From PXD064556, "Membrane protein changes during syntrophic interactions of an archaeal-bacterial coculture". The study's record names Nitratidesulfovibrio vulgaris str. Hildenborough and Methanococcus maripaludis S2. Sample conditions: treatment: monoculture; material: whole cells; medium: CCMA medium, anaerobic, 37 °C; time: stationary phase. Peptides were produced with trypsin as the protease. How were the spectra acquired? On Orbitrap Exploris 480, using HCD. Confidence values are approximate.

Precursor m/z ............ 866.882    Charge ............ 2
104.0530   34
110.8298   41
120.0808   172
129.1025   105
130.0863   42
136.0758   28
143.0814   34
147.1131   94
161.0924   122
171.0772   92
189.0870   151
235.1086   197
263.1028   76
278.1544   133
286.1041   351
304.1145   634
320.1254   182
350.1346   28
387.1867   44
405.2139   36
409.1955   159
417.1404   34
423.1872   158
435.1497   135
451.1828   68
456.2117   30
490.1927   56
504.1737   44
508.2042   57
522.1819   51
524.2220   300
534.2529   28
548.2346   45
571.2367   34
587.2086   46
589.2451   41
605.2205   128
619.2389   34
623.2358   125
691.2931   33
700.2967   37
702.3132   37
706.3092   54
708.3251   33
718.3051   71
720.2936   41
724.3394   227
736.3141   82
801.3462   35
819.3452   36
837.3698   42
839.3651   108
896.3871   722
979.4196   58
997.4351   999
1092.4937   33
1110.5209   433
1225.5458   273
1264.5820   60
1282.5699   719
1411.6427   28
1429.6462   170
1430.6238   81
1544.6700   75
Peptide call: TSDFGDLTGDTVDMMK (99%)
Modified residues: none | Explained intensity: 88% | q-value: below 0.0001 | Measured neutral mass: 1731.749 Da
Matched peaks: 104.0530 is immonium M | 120.0808 is immonium F | 129.1025 is y1-H2O | 130.0863 is y1-NH3 | 147.1131 is y1 | 161.0924 is a2 | 171.0772 is b2-H2O | 189.0870 is b2 | 235.1086 is DF-CO internal | 263.1028 is DF internal | 278.1544 is y2 | 286.1041 is b3-H2O | 304.1145 is b3 | 320.1254 is DFG internal | 350.1346 is SDF internal | 387.1867 is GDLT internal | 409.1955 is y3 | 423.1872 is a4 | 435.1497 is DFGD internal | 451.1828 is b4 | 490.1927 is b5-H2O | 508.2042 is b5 | 524.2220 is y4 | 605.2205 is b6-H2O | 623.2358 is b6 | 708.3251 is a7 | 718.3051 is b7-H2O | 724.3394 is y6 | 736.3141 is b7 | 837.3698 is b8 | 839.3651 is y7 | 896.3871 is y8 | 979.4196 is y9-H2O | 997.4351 is y9 | 1110.5209 is y10 | 1225.5458 is y11 | 1282.5699 is y12 | 1429.6462 is y13 | 1544.6700 is y14